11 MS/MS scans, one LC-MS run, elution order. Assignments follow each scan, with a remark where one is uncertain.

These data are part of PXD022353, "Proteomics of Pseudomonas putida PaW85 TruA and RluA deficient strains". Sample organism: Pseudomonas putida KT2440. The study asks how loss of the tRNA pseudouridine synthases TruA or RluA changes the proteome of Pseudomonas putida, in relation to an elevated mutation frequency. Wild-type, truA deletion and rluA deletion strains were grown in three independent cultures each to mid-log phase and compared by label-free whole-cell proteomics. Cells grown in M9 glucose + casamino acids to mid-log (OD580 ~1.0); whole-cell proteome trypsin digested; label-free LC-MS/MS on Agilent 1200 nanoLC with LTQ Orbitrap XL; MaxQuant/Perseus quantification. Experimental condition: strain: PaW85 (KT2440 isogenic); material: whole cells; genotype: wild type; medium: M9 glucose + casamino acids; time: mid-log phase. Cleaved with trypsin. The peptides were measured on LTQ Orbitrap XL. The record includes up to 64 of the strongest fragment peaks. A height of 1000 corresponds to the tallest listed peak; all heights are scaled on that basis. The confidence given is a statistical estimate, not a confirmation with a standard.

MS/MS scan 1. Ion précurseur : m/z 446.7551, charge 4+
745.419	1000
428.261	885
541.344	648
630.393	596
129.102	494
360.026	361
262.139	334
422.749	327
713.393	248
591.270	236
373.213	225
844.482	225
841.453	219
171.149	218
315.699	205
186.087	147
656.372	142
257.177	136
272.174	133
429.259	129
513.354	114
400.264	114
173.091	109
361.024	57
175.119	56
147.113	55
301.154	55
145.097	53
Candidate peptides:
1. LRSALN[Deamidated]GQVVDGGAGLKK | 99%
Monoisotopic mass: 1782.9952 Da | Order not fixed by the main ion series: L1-A4, G12-K17
Assignments:
147.113 → y1
630.393 → y7
315.699 → y7^2+
745.419 → y8
373.213 → y8^2+
844.482 → y9
422.749 → y9^2+
428.261 → b4
541.344 → b5
656.372 → b6
713.393 → b7
841.453 → b8
129.102 → y1-H2O
400.264 → a4
513.354 → a5
186.087 → GQ internal

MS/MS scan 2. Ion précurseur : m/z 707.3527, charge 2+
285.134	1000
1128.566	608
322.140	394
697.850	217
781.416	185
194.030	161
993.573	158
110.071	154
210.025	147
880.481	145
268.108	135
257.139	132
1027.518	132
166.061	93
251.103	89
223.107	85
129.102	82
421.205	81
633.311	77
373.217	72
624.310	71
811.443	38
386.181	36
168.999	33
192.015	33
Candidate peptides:
1. FHTTDYFKPTR via the M+1 peak | 99%
Monoisotopic mass: 1411.6884 Da | Order not fixed by the main ion series: T4-D5, Y6-K8, P9-R11
Assignments:
373.217 → y3
811.443 → y6
1027.518 → y8
1128.566 → y9
633.311 → y10^2+
285.134 → b2
386.181 → b3
624.310 → y10-H2O^2+
257.139 → a2
697.850 → prec-H2O^2+
110.071 → imm(H)

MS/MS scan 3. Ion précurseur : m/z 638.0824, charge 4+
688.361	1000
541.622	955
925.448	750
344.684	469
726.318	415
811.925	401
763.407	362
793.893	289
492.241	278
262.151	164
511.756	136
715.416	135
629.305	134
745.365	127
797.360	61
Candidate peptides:
1. QYRYDAKPPEFLLTHPVTESR via the M+2 peak | 90%
Monoisotopic mass: 2546.2918 Da | Order not fixed by the main ion series: Q1-D5, P9-H15, P16-V17, T18-E19, S20-R21
Assignments:
262.151 → y2
492.241 → y4
688.361 → y6
344.684 → y6^2+
763.407 → y13^2+
811.925 → y14^2+
541.622 → y14^3+
726.318 → b5
797.360 → b6
925.448 → b7
511.756 → b8^2+

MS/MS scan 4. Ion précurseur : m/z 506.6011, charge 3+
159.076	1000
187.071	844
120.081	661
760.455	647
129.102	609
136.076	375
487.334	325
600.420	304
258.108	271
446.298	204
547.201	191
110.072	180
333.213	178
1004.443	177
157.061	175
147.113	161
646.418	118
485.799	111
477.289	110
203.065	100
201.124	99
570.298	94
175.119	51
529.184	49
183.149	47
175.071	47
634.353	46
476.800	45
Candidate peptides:
1. DAASSDPLNTVLSVK via the M+1 peak | 99%
Monoisotopic mass: 1515.7781 Da | Order not fixed by the main ion series: D1-A2, S4-D6, P7-L8, T10-V11, S13-V14
Assignments:
147.113 → y1
333.213 → y3
446.298 → y4
646.418 → y6
760.455 → y7
485.799 → y9^2+
187.071 → b2
258.108 → b3
547.201 → b6
129.102 → y1-H2O
476.800 → y9-H2O^2+
477.289 → y9-NH3^2+
529.184 → b6-H2O
159.076 → a2
157.061 → SS-H2O internal
175.071 → SS internal
201.124 → TV internal
203.065 → SD internal

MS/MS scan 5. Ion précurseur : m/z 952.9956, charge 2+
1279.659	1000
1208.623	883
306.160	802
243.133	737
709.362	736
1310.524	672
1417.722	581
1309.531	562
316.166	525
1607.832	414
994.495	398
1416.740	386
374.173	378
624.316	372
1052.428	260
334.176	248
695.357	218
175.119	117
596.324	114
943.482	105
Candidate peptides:
1. LEMLHATIDQLTAAGYR via the M+2 peak | 90%
Monoisotopic mass: 1901.9669 Da | Order not fixed by the main ion series: L1-E2, L4-H5, T7-I8, D9-Y16
Assignments:
175.119 → y1
994.495 → y9
1208.623 → y11
1279.659 → y12
243.133 → b2
374.173 → b3
624.316 → b5
695.357 → b6
596.324 → a5
943.482 → prec-NH3^2+

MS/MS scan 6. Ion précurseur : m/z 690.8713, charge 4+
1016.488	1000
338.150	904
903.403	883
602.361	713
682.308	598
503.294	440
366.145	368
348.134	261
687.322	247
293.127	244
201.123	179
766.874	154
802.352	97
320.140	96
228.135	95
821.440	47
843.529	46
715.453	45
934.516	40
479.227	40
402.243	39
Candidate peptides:
1. SIINLINAQSIKGEMSDETIVTLNR via the M+1 peak | 60%
Assignments:
402.243 → y3
503.294 → y4
602.361 → y5
715.453 → y6
201.123 → b2

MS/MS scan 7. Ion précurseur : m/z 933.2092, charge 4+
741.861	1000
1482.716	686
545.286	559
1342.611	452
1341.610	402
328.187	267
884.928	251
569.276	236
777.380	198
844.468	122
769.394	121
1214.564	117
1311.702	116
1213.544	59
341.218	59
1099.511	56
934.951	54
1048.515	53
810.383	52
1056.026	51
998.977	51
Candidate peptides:
1. LDVM[Oxidation]QDELGRFWLLEVNTAPGMTDHSLVPMAAR via the M+1 peak | 80%
Assignments:
545.286 → y5
844.468 → y8
1482.716 → y14
741.861 → y14^2+
777.380 → y15^2+
884.928 → y17^2+
998.977 → y19^2+
328.187 → b3

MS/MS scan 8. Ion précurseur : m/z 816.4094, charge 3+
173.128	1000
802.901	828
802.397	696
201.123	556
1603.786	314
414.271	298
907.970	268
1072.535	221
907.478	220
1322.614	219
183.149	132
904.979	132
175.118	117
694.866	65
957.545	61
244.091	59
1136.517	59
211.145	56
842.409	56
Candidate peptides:
1. SITSNEPLPALSVMYHVSDAWK via the M+2 peak | 90%
Monoisotopic mass: 2444.2046 Da | Order not fixed by the main ion series: S1-I2, S4-E6, P7-L8, P9-L11, S12-V13, M14-Y15, H16-K22
Assignments:
1136.517 → y9
1322.614 → y11
802.397 → y14^2+
907.478 → y16^2+
1072.535 → y19^2+
201.123 → b2
842.409 → b8
1603.786 → b15
173.128 → a2
183.149 → PL-CO internal
211.145 → PL internal
244.091 → NE internal
802.901 → y14^2+ isotope

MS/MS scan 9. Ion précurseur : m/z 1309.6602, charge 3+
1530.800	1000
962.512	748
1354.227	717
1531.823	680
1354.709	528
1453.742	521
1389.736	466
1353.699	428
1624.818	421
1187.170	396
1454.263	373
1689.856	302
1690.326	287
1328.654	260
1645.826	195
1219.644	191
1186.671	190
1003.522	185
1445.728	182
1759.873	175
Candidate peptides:
1. FTSNVEDQVEAGPDNPLRVVIDPLTQEPSPYVLMR via the M+1 peak | 55%
Assignments:
962.512 → y8
1530.800 → y13
1645.826 → y14
1353.699 → y24^2+
1453.742 → y26^2+
1624.818 → y29^2+

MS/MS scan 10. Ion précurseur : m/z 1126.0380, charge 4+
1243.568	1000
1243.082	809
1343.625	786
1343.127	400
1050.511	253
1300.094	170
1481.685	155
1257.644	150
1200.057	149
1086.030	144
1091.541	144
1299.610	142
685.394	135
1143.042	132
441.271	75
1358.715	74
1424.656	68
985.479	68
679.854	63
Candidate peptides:
1. LIVDLMYEGGIANM[Oxidation]NYSISNNAEYGEYVTGPEVINEESRK via the M+3 peak | 65%
2. LIVDLMYEGGIANM[Oxidation]NYSISNN[Deamidated]AEYGEYVTGPEVINEESRK via the M+2 peak | 10%
3. LIVDLMYEGGIANM[Oxidation]NYSISN[Deamidated]NAEYGEYVTGPEVINEESRK via the M+2 peak | 5%
The 1 Da shift has two readings: isotope or deamidation.
Assignments (first sequence):
1257.644 → y11
1358.715 → y12
679.854 → y12^2+
985.479 → y17^2+
1243.082 → y22^2+
1299.610 → y23^2+
1343.127 → y24^2+
1424.656 → y25^2+
1481.685 → y26^2+
441.271 → b4
685.394 → b6
1091.541 → b10
1343.625 → y24^2+ isotope

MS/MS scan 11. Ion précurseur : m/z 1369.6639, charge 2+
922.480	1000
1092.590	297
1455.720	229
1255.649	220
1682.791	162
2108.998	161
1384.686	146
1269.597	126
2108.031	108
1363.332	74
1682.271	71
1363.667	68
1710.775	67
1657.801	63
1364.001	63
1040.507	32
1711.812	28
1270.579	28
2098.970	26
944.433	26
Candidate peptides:
1. SWQARYDLNFAEYGIPGLTFMTR via the M+2 peak | 85%
Monoisotopic mass: 2735.3166 Da | Order not fixed by the main ion series: S1-R5, Y6-F10, G14-I15, P16-R23
Assignments:
922.480 → y8
1092.590 → y10
1255.649 → y11
1384.686 → y12
1455.720 → y13
2108.031 → y18